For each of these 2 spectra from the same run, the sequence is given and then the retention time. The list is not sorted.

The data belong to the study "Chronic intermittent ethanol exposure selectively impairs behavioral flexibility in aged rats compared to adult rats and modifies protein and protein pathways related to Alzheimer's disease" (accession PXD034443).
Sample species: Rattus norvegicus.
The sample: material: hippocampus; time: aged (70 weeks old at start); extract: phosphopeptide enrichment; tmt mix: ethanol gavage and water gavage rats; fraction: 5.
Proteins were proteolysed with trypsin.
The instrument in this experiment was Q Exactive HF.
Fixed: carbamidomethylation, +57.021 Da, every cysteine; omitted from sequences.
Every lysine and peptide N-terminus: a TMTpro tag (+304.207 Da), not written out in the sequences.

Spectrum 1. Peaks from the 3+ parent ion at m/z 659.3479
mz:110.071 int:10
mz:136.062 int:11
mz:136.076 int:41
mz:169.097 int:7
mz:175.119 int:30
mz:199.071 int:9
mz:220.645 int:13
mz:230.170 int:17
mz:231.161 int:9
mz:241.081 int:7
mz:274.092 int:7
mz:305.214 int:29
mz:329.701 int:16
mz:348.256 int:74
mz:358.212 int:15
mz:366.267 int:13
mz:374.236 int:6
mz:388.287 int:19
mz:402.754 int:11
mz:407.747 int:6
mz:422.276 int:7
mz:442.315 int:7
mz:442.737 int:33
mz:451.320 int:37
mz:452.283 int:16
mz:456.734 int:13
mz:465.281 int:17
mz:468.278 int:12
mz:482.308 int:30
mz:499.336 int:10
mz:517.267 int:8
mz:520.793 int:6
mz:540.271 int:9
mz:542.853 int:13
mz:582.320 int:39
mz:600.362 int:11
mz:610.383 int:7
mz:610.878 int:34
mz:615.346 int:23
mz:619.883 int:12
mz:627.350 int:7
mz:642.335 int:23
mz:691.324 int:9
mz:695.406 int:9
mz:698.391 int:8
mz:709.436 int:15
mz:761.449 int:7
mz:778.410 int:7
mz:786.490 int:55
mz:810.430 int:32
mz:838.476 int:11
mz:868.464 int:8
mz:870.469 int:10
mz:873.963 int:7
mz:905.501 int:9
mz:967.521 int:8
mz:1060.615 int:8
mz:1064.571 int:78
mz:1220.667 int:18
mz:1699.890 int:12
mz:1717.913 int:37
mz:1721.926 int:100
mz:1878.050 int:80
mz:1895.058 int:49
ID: RQS[Phospho]GVPEENLPPIR
Confidence: 0.99
What each peak is: y1 = 175.119, y4 = 482.308, y6 = 709.436, y7 = 838.476, y8 = 967.521, y9 = 1064.571, y10(2+) = 582.320, y11 = 1220.667, b1(2+) = 231.161, b5(2+) = 456.734, b9(2+) = 691.324, y4-NH3 = 465.281, b3-H3PO4(2+) = 329.701, b4-H3PO4(2+) = 358.212, b5-H3PO4(2+) = 407.747, b7-H3PO4(2+) = 520.793, b9-H3PO4(2+) = 642.335, cleaved tag = 305.214
RT (min): 68.7

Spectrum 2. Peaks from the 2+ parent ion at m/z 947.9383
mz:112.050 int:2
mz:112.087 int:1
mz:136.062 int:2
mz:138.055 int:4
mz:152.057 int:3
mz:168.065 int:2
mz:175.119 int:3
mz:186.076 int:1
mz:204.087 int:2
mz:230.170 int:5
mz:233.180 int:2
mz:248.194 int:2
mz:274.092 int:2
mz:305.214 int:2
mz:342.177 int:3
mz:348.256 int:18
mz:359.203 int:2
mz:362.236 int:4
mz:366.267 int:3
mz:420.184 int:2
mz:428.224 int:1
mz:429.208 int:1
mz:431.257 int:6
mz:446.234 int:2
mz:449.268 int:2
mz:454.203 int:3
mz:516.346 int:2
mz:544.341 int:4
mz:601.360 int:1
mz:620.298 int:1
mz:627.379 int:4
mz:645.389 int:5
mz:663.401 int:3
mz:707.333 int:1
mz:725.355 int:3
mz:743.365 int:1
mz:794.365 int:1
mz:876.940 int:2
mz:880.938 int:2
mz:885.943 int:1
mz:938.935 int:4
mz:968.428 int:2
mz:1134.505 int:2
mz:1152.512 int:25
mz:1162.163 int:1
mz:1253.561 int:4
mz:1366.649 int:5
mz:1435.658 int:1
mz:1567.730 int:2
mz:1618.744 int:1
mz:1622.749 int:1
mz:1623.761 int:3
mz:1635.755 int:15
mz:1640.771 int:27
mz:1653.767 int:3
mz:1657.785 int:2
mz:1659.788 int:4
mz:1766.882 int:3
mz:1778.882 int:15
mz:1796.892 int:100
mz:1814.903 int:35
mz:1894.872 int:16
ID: GS[Phospho]LTPSSSSSSSSPSR
Confidence: 0.99
What each peak is: y1 = 175.119, y3 = 359.203, y4 = 446.234, y6 = 620.298, y7 = 707.333, y8 = 794.365, y10 = 968.428, y12 = 1152.512, y13 = 1253.561, y14 = 1366.649, b1 = 362.236, b4 = 743.365, y3-NH3 = 342.177, y4-H2O = 428.224, y4-NH3 = 429.208, y12-H2O = 1134.505, y15-H3PO4 = 1435.658, b2-H3PO4 = 431.257, b3-H3PO4 = 544.341, b4-H3PO4 = 645.389, b4-H2O = 725.355, parent-H2O(2+) = 938.935, parent = 1894.872, imm(R-NH3) = 112.087, cleaved tag = 305.214
RT (min): 44.0